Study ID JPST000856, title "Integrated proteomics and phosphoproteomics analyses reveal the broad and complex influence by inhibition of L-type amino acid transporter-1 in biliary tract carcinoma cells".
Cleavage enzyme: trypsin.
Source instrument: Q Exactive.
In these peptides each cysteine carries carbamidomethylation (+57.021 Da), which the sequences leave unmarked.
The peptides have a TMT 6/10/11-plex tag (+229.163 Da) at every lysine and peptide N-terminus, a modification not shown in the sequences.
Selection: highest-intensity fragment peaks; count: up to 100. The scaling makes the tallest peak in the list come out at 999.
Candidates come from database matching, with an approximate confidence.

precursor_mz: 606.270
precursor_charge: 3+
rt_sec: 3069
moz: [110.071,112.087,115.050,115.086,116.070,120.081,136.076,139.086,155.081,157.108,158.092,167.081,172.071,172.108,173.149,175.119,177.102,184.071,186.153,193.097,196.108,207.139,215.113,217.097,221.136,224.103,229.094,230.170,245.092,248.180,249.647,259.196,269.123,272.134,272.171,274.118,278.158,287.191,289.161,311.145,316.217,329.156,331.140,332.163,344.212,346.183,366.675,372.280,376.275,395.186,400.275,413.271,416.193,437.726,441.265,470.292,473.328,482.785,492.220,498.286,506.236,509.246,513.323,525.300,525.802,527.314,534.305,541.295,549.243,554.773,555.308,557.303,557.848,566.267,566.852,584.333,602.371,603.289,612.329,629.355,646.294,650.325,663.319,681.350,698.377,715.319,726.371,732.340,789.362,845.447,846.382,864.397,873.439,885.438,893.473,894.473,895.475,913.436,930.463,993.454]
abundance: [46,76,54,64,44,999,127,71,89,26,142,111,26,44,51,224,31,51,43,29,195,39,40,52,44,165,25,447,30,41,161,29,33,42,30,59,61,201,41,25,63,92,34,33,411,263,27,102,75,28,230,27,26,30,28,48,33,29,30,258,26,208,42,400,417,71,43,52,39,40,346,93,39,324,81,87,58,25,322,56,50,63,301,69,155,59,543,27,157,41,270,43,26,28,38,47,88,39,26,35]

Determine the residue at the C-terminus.
R, that is, arginine.

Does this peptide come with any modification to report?
Modified: yes (phosphorylation on S11).

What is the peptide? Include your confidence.
- GGPGGGNFGGS(ph)PGYGGGR - secure, 99%

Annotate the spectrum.
imm F: 120.081
b7: 726.371
tag ion: 230.170
b2: 344.212
b5: 555.308
y6: 566.267
b6: 612.329
y7: 663.319
y10-H3PO4: 846.382
y4: 346.183
b4: 498.286
y1: 175.119
y5: 509.246
b1: 287.191
y9-H3PO4: 789.362
a7: 698.377
y1-NH3: 158.092
imm Y: 136.076
y4-NH3: 329.156
internal-GP: 155.081
a6: 584.333
imm R-NH3: 112.087
a5: 527.314
a2: 316.217
internal-GG: 115.050
y7-NH3: 646.294
a4: 470.292
y3-NH3: 272.134
y3: 289.161
a8: 845.447
y2-NH3: 215.113
y6-NH3: 549.243
b9-NH3: 913.436
y11-H3PO4: 993.454
internal-GPGG: 269.123
y7 2+: 332.163
y5-NH3: 492.220
a1: 259.196
y9-H3PO4 2+: 395.186
b3: 441.265
a3: 413.271
y8-H3PO4: 732.340
y8-H3PO4 2+: 366.675
internal-GN: 172.071
b8: 873.439
b9: 930.463
y1-H2O: 157.108
internal-GGN: 229.094

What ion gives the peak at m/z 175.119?
m/z 175.119 corresponds to y1, i.e. the last residue (R), charge 1+.

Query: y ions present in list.
y1, y3, y4, y5, y6 and y7.